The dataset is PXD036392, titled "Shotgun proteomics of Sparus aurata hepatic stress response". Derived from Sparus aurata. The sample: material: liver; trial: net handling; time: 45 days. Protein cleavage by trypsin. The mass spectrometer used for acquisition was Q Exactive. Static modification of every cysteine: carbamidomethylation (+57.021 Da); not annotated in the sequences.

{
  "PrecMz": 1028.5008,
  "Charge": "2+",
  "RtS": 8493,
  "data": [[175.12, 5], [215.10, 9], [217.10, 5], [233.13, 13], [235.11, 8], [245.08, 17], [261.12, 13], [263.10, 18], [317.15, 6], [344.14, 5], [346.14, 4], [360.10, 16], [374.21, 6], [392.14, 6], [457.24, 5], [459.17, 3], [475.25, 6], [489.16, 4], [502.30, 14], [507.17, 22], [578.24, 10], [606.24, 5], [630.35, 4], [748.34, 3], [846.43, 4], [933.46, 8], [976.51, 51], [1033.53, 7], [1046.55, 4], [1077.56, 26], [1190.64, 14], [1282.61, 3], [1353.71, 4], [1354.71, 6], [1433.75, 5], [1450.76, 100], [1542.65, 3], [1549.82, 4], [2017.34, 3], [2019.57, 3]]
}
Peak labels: 175.12 y1+, 215.10 internal DV, 233.13 internal PY-CO, 235.11 a2+, 245.08 internal DE, 261.12 internal PY, 263.10 b2+, 344.14 internal EDV, 360.10 internal DED, 374.21 internal PYL, 392.14 b3+, 459.17 internal DEDV, 475.25 internal PYLT, 489.16 b4-H2O+, 502.30 y4+, 507.17 b4+, 578.24 a5+, 606.24 b5+, 976.51 y8+, 1077.56 y9+, 1190.64 y10+, 1353.71 y11+, 1354.71 y11+ iso1, 1450.76 y12+, 1549.82 y13+
Candidate sequences:
  FDEDVPYLTPYVDEVVR 0.99
Elemental formula: C95H138N20O31 | Calculated mass: 2054.9837 Da | Precursor mass error: +1.6 ppm | Intensity explained: 85% | Cleavages seen: 10 of 16 | From protein: Cytochrome b-c1 complex subunit 7 (UQCRB, A0A0F6MX25) | Protein positions: 83-99 | Observed mass: 2054.987 Da